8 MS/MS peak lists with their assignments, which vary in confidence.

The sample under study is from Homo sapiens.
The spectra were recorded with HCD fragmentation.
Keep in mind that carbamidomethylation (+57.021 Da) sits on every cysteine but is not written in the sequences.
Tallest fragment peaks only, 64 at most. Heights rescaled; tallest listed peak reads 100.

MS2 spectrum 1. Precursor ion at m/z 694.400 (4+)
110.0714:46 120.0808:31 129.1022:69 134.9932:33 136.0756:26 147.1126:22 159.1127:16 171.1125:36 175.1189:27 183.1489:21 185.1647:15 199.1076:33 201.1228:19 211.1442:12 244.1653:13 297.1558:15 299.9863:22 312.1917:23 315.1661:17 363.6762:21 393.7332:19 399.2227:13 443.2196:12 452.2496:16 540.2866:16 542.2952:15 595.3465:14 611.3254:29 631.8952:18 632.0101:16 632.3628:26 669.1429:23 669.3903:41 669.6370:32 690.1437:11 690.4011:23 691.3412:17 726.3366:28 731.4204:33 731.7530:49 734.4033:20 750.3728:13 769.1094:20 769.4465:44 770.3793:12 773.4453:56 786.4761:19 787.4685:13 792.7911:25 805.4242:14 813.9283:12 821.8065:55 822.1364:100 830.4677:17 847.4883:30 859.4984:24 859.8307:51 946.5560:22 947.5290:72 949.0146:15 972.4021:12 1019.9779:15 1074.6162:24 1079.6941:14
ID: TPLSALGLKPHNPADILLHPTGVTRR
How sure: fairly confident, 90%
Order not shown by the fragments: G7-K9, P10-H11, P13-D15, I16-H19, P20-R25
Interpreted peaks:
ion	m/z
H immonium	110.0714
a2	171.1125
y1	175.1189
b2	199.1076
b3	312.1917
y7++	393.7332
b4	399.2227
b5-H2O	452.2496
y11++	631.8952
y25++++	669.1429
y25++++ 13C	669.3903
y25++++ 13C2	669.6370
p-NH3++++	690.1437
y20+++	731.4204
y20+++ 13C	731.7530
y21+++	769.1094
y21+++ 13C	769.4465
y14++	773.4453
y22+++	792.7911
y23+++	821.8065
y23+++ 13C	822.1364
y15++	830.4677
y24+++	859.4984
y24+++ 13C	859.8307
y17++	947.5290

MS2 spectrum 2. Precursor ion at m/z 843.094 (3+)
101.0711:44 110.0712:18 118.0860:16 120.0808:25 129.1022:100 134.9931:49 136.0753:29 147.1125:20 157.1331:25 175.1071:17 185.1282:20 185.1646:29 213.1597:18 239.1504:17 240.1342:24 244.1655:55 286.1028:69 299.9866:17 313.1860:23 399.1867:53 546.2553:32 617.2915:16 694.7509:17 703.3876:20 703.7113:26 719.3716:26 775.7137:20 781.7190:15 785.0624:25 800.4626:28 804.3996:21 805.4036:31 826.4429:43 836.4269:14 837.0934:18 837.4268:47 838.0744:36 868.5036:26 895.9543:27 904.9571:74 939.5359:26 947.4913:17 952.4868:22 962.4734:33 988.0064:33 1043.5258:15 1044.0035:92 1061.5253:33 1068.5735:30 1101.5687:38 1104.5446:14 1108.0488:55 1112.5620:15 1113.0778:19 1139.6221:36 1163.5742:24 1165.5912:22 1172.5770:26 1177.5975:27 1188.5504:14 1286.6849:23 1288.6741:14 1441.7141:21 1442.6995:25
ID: LAQKYDHQREQELREWIEGV
How sure: fairly confident, 90%
Source protein: Calponin-1 (CNN1, P51911)
Species: Homo sapiens
Order not shown by the fragments: Q8-I17
Interpreted peaks:
ion	m/z
Q immonium	101.0711
H immonium	110.0712
y1	118.0860
Y immonium	136.0753
a2	157.1331
y2	175.1071
b2	185.1282
b3	313.1860
b6	719.3716
y18+++	781.7190
y19+++	805.4036
y13++	836.4269
p-H2O+++	837.0934
p-NH3+++	837.4268
y14-H2O++	895.9543
y14++	904.9571
y15++	962.4734
y16++	1044.0035
y17++	1108.0488
b17++	1112.5620
y18-NH3++	1163.5742

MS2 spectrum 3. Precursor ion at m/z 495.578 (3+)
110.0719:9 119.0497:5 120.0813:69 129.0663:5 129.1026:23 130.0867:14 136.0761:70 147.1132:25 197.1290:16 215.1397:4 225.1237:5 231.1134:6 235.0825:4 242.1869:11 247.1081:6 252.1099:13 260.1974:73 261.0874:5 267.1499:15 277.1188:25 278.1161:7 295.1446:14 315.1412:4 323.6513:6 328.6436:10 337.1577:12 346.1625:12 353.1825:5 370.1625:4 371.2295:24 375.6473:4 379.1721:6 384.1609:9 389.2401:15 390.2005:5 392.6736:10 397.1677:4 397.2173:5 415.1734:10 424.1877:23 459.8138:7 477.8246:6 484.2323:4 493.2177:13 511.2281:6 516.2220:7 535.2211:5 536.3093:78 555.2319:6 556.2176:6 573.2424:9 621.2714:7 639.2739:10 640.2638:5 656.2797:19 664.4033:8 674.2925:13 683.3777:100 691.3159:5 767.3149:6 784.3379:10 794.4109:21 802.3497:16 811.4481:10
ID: YNHTGTQFFEIK
How sure: confident, 99%
Source protein: Tubulinyl-Tyr carboxypeptidase 1 (VASH1, Q7L8A9)
Species: Homo sapiens
Order not shown by the fragments: Y1-N2
Interpreted peaks:
ion	m/z
H immonium	110.0719
F immonium	120.0813
y1-H2O	129.1026
y1-NH3	130.0867
Y immonium	136.0761
y1	147.1132
y2-H2O	242.1869
internal-NH	252.1099
y2	260.1974
b2-NH3	261.0874
internal-FF-CO	267.1499
internal-FE	277.1188
b2	278.1161
internal-FF	295.1446
b6-H2O++	328.6436
y3-H2O	371.2295
y3	389.2401
internal-FEI	390.2005
b7-H2O++	392.6736
y6-H2O++	397.2173
b3	415.1734
internal-FFE	424.1877
b4	516.2220
y4	536.3093
b5-H2O	555.2319
b5-NH3	556.2176
b5	573.2424
b6-H2O	656.2797
b6	674.2925
y5	683.3777
b7-H2O	784.3379
y6-NH3	794.4109
b7	802.3497

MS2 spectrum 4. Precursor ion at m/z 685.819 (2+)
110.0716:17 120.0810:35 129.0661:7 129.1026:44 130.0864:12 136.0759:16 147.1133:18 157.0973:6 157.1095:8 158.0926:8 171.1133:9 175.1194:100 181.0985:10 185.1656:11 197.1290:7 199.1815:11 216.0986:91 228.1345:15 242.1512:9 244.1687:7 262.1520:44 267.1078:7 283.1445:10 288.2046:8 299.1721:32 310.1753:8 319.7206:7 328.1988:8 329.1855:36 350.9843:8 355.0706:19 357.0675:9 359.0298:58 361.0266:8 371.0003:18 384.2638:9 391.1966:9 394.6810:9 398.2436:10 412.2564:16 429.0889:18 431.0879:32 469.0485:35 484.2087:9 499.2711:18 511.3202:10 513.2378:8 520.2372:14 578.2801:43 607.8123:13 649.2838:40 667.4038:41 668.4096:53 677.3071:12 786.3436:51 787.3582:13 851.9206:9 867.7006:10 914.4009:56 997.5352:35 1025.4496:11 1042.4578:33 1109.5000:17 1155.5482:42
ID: SQLQQHEEESR
How sure: confident, 99%
Source protein: Small ribosomal subunit protein mS31 (MRPS31, Q92665)
Species: Homo sapiens
Order not shown by the fragments: S1-Q2
Interpreted peaks:
ion	m/z
H immonium	110.0716
y1-H2O	157.1095
y1-NH3	158.0926
y1	175.1194
b2	216.0986
internal-QL	242.1512
y2	262.1520
b3	329.1855
y3	391.1966
y4	520.2372
y9++	578.2801
y5	649.2838
p-NH3++	677.3071
y6	786.3436
y7	914.4009
y8-NH3	1025.4496
y8	1042.4578
b9	1109.5000
y9	1155.5482

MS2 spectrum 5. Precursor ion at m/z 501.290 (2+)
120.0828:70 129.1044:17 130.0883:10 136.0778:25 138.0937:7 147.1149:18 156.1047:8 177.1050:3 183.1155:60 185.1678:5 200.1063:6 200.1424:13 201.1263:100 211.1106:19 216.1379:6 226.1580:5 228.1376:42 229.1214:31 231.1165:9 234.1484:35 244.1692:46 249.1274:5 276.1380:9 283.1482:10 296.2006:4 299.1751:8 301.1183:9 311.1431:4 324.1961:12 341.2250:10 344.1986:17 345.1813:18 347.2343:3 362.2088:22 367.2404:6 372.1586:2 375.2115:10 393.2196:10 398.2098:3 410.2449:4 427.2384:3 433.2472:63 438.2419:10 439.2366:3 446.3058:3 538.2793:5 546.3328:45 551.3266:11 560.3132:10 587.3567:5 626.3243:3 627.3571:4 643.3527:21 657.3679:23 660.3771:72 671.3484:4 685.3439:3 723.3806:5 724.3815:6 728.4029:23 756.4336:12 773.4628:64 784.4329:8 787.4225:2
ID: EVLNLAQSK
How sure: confident, 99%
Source protein: Interleukin-2 (IL2, P60568)
Species: Homo sapiens
Order not shown by the fragments: E1-V2
Interpreted peaks:
ion	m/z
y1-H2O	129.1044
y1-NH3	130.0883
y1	147.1149
internal-AQ	200.1063
internal-LN-CO	200.1424
a2	201.1263
b2-H2O	211.1106
y2-H2O	216.1379
internal-LN	228.1376
b2	229.1214
y2	234.1484
internal-NLA	299.1751
b3-H2O	324.1961
internal-LNL	341.2250
y3-H2O	344.1986
y3-NH3	345.1813
y3	362.2088
internal-NLAQ	427.2384
y4	433.2472
b4-H2O	438.2419
y5	546.3328
b5-H2O	551.3266
y6-NH3	643.3527
y6	660.3771
y7-NH3	756.4336
y7	773.4628

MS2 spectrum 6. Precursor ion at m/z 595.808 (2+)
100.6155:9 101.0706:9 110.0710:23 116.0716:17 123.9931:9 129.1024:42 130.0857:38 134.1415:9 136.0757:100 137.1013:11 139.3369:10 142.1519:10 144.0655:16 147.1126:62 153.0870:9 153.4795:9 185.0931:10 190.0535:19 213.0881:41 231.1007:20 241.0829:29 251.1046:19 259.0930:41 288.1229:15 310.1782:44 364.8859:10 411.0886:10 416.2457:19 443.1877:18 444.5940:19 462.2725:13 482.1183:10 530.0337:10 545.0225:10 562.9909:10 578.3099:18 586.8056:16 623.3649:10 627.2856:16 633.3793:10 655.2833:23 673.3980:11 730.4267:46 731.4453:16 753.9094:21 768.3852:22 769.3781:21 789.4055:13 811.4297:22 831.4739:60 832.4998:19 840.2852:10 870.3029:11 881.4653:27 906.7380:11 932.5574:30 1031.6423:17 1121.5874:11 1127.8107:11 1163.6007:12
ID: (carb)-SKTTRYTYK
How sure: tentative, 50%
Interpreted peaks:
ion	m/z
y1-H2O	129.1024
y1-NH3	130.0857
Y immonium	136.0757
y1	147.1126
y2	310.1782
p-H2O++	586.8056

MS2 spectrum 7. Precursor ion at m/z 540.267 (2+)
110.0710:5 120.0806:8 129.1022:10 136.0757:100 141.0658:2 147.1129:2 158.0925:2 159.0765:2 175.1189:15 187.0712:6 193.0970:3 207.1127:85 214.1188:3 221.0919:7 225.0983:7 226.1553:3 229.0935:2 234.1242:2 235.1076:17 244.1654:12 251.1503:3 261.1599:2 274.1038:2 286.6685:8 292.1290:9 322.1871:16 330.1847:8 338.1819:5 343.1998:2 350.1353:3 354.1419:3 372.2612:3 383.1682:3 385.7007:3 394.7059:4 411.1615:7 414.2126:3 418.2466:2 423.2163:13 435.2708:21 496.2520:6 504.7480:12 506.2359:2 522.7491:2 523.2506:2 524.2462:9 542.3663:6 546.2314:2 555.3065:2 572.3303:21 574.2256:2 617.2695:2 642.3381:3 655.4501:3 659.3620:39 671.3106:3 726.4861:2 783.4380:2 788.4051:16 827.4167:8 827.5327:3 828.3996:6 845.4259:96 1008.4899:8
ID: AYGESHLFR
How sure: confident, 99%
Source protein: Collagen alpha-1(VI) chain (COL6A1, P12109)
Species: Homo sapiens
Order not shown by the fragments: none
Interpreted peaks:
ion	m/z
H immonium	110.0710
F immonium	120.0806
Y immonium	136.0757
y1-NH3	158.0925
internal-GE-CO	159.0765
y1	175.1189
internal-GE	187.0712
internal-YG-CO	193.0970
a2	207.1127
internal-YG	221.0919
internal-SH	225.0983
b2	235.1076
internal-HL	251.1503
internal-LF	261.1599
internal-GES	274.1038
y4++	286.6685
b3	292.1290
y2	322.1871
y5++	330.1847
internal-SHL	338.1819
internal-YGE	350.1353
internal-ESH	354.1419
y6-H2O++	385.7007
y6++	394.7059
internal-GESH	411.1615
y7-H2O++	414.2126
y3-NH3	418.2466
y7++	423.2163
y3	435.2708
y8++	504.7480
y4-NH3	555.3065
y4	572.3303
y5-NH3	642.3381
y5	659.3620
y6	788.4051
y7-H2O	827.4167
y7-NH3	828.3996
y7	845.4259
y8	1008.4899

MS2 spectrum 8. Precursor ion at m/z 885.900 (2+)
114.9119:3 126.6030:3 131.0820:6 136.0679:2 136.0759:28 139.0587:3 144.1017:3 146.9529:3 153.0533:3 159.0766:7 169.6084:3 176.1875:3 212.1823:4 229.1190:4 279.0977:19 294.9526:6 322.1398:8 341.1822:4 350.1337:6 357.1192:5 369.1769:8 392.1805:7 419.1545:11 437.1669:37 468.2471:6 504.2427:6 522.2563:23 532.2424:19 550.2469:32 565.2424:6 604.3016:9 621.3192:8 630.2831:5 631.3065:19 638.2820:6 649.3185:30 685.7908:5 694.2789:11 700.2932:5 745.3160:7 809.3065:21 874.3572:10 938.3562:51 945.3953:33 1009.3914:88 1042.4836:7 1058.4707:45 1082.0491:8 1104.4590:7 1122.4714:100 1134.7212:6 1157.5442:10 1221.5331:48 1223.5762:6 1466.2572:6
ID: SAYDLVLAEDEEM(ox)NR
How sure: confident, 99%
Source protein: Guanine nucleotide-binding protein G(i) subunit alpha-2 (GNAI2, P04899)
Species: Homo sapiens
Order not shown by the fragments: S1-A2, E12-R15
Interpreted peaks:
ion	m/z
a2	131.0820
Y immonium	136.0759
b2	159.0766
internal-DL	229.1190
internal-YD	279.0977
b3	322.1398
internal-AYD	350.1337
internal-YDL	392.1805
b4-H2O	419.1545
b4	437.1669
a5	522.2563
b5-H2O	532.2424
b5	550.2469
y4	565.2424
y5-CH4SO	630.2831
b6-H2O	631.3065
b6	649.3185
y5	694.2789
y6-CH4SO	745.3160
y6	809.3065
y7-CH4SO	874.3572
y7	938.3562
y8-CH4SO	945.3953
y8	1009.3914
y9-CH4SO	1058.4707
y9-H2O	1104.4590
y9	1122.4714
y10-CH4SO	1157.5442
y10	1221.5331